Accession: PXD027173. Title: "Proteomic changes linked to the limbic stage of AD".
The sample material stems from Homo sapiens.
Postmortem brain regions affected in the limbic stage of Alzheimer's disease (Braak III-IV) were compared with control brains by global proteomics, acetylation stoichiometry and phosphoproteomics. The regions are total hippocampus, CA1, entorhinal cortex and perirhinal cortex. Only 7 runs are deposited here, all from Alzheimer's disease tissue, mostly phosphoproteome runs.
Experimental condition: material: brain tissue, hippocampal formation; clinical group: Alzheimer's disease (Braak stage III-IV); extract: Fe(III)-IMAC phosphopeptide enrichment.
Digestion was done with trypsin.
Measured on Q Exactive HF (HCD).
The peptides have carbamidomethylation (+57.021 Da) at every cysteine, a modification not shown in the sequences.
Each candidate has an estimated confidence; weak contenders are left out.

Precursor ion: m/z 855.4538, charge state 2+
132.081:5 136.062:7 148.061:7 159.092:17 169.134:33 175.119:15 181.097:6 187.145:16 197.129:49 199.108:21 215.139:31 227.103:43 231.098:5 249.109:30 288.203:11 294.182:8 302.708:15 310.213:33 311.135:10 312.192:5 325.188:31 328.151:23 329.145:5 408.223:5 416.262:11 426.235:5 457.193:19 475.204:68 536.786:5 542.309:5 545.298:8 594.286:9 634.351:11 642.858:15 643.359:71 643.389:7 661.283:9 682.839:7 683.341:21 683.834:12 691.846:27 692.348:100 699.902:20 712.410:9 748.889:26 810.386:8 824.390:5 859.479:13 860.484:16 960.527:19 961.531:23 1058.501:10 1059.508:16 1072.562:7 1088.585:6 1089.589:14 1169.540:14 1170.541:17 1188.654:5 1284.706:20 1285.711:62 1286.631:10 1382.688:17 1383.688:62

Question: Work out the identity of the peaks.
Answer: 197.129 b(2)-18 | 310.213 b(3)-18 | 215.139 b(2) | 325.188 int. PVQ | 691.846 y(11)^2 | 1284.706 y(11)-98 | 960.527 y(8)-98 | 1170.541 y(9)-17 M+1 | 1382.688 y(11) | 187.145 a(2) | 642.858 y(11)-98^2 | 175.119 y(1) | 1169.540 y(9)-17 | 859.479 y(7)-98 | 416.262 y(3) | 288.203 y(2) | 1058.501 y(8) | 712.410 y(6)-98 | 810.386 y(6) | 294.182 int. TIP-18 | 682.839 y(11)-18^2 | 643.389 y(5) | 1088.585 y(9)-98 | 426.235 int. PVQT | 312.192 int. TIP

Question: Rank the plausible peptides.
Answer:
  ITIPVQTFS[Phospho]NLQIR | 0.99

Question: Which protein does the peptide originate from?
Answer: Glial fibrillary acidic protein (GFAP, P14136), residues 377 to 390.